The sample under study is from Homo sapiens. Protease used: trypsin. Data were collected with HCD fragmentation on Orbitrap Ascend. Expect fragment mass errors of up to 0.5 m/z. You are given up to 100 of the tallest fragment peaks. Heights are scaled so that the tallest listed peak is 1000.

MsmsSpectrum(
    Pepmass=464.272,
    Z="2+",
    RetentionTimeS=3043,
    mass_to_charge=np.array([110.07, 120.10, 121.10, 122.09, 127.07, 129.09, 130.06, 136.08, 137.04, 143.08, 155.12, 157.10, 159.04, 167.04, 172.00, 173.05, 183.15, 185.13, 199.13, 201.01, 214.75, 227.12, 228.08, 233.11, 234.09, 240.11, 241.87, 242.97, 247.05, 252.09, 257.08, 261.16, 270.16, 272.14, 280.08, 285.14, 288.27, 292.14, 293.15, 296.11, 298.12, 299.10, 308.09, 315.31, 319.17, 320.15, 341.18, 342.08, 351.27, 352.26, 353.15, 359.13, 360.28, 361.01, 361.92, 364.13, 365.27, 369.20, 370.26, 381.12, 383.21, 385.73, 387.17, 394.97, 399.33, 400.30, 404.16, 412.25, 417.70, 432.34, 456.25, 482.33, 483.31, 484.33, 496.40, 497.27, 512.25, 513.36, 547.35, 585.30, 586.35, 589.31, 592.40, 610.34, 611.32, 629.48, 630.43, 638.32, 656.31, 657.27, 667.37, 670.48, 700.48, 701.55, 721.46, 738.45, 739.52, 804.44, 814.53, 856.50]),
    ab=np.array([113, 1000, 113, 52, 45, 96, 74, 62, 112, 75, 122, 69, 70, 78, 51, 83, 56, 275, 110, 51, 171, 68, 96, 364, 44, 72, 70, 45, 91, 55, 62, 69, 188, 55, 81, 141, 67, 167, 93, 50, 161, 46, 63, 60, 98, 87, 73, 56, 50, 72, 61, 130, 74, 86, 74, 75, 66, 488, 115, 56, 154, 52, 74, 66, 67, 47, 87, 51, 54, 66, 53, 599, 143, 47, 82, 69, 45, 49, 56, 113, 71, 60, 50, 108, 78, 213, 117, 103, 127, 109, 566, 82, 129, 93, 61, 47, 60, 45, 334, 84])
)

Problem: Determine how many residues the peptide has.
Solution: The peptide is 8 residues long.

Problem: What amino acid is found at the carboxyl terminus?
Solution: Lysine, K.

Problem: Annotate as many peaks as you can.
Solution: {"155.12": "y1 +K[+8.0142]", "270.16": "y2 +D", "383.21": "y3 +L", "496.40": "y4 +I", "610.34": "y5 +N", "667.37": "y6 +G", "814.53": "y7 +F", "261.16": "b2 +LF", "432.34": "b4 +GN", "137.04": "y1-H2O", "252.09": "y2-H2O", "592.40": "y5-H2O", "233.11": "a2", "120.10": "immonium F"}

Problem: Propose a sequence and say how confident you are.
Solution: LFGNILDK[+8.0142]
Probability correct: 99%

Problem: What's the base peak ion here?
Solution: At m/z 120.10 the ion is immonium F, which denotes the immonium ion of phenylalanine.

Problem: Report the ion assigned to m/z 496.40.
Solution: The identity of the m/z 496.40 peak is y4: the last 4 residues (ILDK), charge 1+.

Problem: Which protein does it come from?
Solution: DNA (cytosine-5)-methyltransferase 1 (DNMT1, P26358), residues 1565 to 1572.

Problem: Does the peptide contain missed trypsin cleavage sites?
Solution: Missed sites: 0.